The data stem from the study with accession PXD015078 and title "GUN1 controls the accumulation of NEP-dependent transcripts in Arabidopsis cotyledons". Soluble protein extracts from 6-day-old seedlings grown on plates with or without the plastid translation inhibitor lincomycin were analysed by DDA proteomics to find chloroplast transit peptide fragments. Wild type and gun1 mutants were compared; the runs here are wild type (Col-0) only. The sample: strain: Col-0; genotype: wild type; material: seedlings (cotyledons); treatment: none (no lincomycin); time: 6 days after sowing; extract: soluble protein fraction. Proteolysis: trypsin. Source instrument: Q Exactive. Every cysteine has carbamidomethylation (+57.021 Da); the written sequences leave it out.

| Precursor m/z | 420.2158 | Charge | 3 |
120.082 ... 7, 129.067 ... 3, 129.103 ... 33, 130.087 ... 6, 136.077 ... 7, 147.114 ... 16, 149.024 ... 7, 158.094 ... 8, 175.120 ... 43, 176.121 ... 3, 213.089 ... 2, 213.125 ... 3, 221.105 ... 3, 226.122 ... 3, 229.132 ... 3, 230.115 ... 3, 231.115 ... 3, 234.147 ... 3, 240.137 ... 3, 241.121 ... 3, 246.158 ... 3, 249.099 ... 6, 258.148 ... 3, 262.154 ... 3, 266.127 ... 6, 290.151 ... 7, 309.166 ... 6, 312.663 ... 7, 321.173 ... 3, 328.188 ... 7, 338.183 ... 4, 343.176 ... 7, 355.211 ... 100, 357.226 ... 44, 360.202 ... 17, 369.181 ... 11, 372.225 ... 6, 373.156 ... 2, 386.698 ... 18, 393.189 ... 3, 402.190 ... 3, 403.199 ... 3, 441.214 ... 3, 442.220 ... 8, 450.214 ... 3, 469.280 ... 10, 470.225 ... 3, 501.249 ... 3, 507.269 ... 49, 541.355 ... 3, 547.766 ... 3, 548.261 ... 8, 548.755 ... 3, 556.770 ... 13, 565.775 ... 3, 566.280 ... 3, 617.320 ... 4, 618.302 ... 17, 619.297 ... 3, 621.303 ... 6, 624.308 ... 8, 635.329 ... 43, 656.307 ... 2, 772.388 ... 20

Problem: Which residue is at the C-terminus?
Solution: It is arginine (R).

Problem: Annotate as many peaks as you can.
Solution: 175.120 [y1 +R], 246.158 [y2 +A], 360.202 [y3 +N], 507.269 [y4 +F], 635.329 [y5 +Q], 772.388 [y6 +H], 386.698 [y6 2+], 501.249 [y8 2+ +TQ], 565.775 [y9 2+ +E], 258.148 [b2 +KE], 624.308 [b5 +TQH], 312.663 [b5 2+], 158.094 [y1-NH3], 229.132 [y2-NH3], 343.176 [y3-NH3], 618.302 [y5-NH3], 442.220 [y7-NH3 2+], 556.770 [y9-H2O 2+], 240.137 [b2-H2O], 241.121 [b2-NH3], 470.225 [b4-NH3], 441.214 [b7-H2O 2+], 230.115 [internal TQ], 266.127 [internal QH], 120.082 [Imm-F], 176.121 [y1 iso1], 566.280 [y9 2+ iso1]

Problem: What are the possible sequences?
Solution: KETQHQFNAR
Certainty: 99%

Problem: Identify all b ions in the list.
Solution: b2 and b5.

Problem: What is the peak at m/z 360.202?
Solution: Ion: y3. m/z: 360.202. Corresponds to the last 3 residues (NAR), charge 1+.